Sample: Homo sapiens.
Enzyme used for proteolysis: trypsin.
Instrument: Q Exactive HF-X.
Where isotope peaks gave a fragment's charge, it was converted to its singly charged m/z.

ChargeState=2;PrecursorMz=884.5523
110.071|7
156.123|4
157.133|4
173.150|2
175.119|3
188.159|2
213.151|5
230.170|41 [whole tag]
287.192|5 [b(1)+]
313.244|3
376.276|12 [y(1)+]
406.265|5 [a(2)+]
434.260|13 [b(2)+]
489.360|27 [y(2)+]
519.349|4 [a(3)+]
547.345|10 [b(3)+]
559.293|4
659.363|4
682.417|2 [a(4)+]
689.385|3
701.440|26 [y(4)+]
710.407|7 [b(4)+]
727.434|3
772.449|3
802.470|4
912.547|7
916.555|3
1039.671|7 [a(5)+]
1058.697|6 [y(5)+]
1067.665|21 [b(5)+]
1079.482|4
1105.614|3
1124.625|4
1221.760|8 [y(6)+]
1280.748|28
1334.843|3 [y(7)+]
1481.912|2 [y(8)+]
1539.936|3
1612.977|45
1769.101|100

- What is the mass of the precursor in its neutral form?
  The expression (m/z − 1.00728) × 2 evaluates to 1767.090 Da.

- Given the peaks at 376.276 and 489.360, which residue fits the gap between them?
  gap=113.084; residue=leucine or isoleucine (L/I); residue mass=113.084

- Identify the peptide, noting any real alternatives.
  [+229.1629]-GFIYK[+229.1629]PDLK[+229.1629]
Conf.: firm, 99%

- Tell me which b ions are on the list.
  b1, b2, b3, b4 and b5.